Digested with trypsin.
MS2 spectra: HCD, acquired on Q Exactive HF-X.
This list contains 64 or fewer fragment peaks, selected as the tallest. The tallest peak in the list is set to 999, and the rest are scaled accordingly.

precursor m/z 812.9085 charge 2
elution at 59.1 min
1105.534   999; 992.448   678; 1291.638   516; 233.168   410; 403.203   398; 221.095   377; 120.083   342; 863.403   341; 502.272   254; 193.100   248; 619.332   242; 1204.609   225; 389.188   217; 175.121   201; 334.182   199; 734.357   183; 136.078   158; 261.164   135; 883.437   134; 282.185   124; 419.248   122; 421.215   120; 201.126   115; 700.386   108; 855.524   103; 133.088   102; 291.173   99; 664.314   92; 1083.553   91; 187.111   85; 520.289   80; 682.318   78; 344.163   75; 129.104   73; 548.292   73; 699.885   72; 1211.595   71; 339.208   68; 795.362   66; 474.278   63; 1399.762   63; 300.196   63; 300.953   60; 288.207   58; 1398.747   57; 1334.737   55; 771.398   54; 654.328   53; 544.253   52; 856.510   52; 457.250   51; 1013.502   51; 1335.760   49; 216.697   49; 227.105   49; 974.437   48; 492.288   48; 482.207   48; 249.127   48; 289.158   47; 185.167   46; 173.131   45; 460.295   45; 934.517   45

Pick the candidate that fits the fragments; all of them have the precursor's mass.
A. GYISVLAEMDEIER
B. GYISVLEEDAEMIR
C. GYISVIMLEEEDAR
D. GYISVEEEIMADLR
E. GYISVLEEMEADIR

B, which is GYISVLEEDAEMIR.

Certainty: secure, 99%
Marked peaks: imm. Y at 136.08; IS-CO internal at 173.13; y1 at 175.12; SV internal at 187.11; a2 at 193.10; IS internal at 201.13; b2 at 221.10; ISV-H2O internal at 282.19; y2 at 288.21; ISV internal at 300.20; b3 at 334.18; b4-H2O at 403.20; y3 at 419.25; b4 at 421.22; a5 at 492.29; b5-H2O at 502.27; b5 at 520.29; y4 at 548.29; y5 at 619.33; y6 at 734.36; y7 at 863.40; y8-H2O at 974.44; y8 at 992.45; y9 at 1105.53; y10 at 1204.61; y11 at 1291.64